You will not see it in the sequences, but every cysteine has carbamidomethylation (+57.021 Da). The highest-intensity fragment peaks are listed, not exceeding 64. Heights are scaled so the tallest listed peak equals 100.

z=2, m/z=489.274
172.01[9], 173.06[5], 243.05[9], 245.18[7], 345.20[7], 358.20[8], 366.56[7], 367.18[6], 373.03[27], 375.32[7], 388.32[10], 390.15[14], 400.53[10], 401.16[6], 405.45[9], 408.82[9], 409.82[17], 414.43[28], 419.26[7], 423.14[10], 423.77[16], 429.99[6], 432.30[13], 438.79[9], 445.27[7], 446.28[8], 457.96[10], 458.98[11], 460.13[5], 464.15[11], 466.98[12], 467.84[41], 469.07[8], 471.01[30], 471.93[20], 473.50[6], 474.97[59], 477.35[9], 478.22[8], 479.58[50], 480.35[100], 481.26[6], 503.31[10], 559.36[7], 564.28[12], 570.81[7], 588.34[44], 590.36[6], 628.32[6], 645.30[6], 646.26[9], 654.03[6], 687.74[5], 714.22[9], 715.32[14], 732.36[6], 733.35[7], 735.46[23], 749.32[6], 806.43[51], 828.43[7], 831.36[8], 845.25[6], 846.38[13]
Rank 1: [Carbamyl]-QAFISAGLK (prob. 90%)
Monoisotopic mass: 976.5342 Da; Share of listed intensity explained: 33%; Cleavages seen: 6 of 8; Measured neutral mass: 976.533 Da
Ions assigned:
| m/z | ion |
|---|---|
| 172.01 | b1 |
| 243.05 | b2 |
| 373.03 | b3-NH3 |
| 388.32 | y4 |
| 390.15 | b3 |
| 480.35 | parent-H2O²⁺ |
| 503.31 | b4 |
| 588.34 | y6 |
| 590.36 | b5 |
| 735.46 | y7 |
| 806.43 | y8 |
| 831.36 | b8 |

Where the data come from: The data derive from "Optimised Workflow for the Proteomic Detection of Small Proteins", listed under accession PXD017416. Organism of origin: Bacillus subtilis subsp. subtilis str. 168. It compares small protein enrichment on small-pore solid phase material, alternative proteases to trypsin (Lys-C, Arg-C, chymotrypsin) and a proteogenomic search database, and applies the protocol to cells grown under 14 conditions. Recorded for this sample: strain: 168 trp+; material: cells; extract: Lys-C digest; method: LTQ Orbitrap Elite, CID. The proteins had been digested by trypsin. Fragmentation | CID. The fragment scans are low resolution (about ±0.5 m/z).